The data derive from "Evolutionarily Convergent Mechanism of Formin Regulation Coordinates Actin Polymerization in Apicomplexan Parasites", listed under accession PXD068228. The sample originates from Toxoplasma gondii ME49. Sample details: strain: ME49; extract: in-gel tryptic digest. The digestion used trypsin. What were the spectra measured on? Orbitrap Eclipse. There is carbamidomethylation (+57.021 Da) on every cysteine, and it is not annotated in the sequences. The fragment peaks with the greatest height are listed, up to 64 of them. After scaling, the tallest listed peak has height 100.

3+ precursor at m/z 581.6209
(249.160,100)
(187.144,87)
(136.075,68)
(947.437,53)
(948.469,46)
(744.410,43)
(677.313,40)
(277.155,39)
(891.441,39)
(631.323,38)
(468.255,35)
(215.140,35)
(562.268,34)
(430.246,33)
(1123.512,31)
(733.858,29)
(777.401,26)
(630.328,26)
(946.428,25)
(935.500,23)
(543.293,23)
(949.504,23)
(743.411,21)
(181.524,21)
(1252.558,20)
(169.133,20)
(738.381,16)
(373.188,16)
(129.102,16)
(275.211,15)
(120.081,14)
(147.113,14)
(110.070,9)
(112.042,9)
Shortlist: {"LYITETMNCDVQKK": 0.99}
Mods: only the fixed ones | Calculated monoisotopic mass: 1741.8379 Da | Explained intensity: 54% | Backbone bonds with an ion: 8 of 13 | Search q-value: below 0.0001 | From protein: Myosin light chain 2, putative (TGME49_297470, S8FBF7) | Location: 145-158 | Neutral mass: 1741.841 Da
Peak identities:
(249.160,100) (a2)
(187.144,87) (internal IT-28)
(136.075,68) (immonium Y)
(947.437,53) (?)
(948.469,46) (?)
(744.410,43) (?)
(677.313,40) (y11^2)
(277.155,39) (b2)
(891.441,39) (y7)
(631.323,38) (?)
(468.255,35) (?)
(215.140,35) (internal IT)
(562.268,34) (y9^2)
(430.246,33) (?)
(1123.512,31) (y9)
(733.858,29) (y12^2)
(777.401,26) (y6)
(630.328,26) (?)
(946.428,25) (?)
(935.500,23) (?)
(543.293,23) (?)
(949.504,23) (?)
(743.411,21) (?)
(181.524,21) (?)
(1252.558,20) (y10)
(169.133,20) (?)
(738.381,16) (?)
(373.188,16) (?)
(129.102,16) (y1-18)
(275.211,15) (y2)
(120.081,14) (?)
(147.113,14) (y1)
(110.070,9) (?)
(112.042,9) (?)